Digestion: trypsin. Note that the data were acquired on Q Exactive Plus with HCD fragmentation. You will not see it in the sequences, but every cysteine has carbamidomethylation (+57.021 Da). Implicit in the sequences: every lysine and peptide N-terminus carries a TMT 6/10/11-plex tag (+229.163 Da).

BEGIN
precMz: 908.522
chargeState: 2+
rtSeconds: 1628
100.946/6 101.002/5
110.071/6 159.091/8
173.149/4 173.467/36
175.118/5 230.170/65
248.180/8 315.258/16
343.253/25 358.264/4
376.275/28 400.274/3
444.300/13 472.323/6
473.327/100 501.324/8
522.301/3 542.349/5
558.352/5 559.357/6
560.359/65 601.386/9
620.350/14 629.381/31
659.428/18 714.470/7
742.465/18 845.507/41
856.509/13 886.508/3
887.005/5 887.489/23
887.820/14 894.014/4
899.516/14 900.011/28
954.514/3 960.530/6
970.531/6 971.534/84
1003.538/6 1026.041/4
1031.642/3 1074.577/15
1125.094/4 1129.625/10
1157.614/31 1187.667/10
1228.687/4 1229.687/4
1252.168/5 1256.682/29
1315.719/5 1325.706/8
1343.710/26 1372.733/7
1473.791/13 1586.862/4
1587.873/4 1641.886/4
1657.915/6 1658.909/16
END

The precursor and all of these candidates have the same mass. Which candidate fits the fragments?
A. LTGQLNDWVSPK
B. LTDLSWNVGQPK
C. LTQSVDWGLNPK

A
Match counts for b and y ions: 21 for A, 8 for B and 8 for C.

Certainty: confident
Assigned peaks: 159.091 = imm(W), 230.170 = tag ion, 315.258 = a1, 343.253 = b1, 358.264 = y1-H2O, 376.275 = y1, 444.300 = b2, 473.327 = y2, 501.324 = b3, 542.349 = y3-H2O, 560.359 = y3, 601.386 = a4, 629.381 = b4, 659.428 = y4, 714.470 = a5, 742.465 = b5, 845.507 = y5, 856.509 = b6, 899.516 = prec-H2O²⁺, 900.011 = prec-NH3²⁺, 954.514 = b7-NH3, 960.530 = y6, 971.534 = b7, 1074.577 = y7, 1129.625 = a8, 1157.614 = b8, 1187.667 = y8, 1228.687 = a9, 1229.687 = a9+i, 1256.682 = b9, 1315.719 = y9, 1325.706 = b10-H2O, 1343.710 = b10, 1372.733 = y10, 1473.791 = y11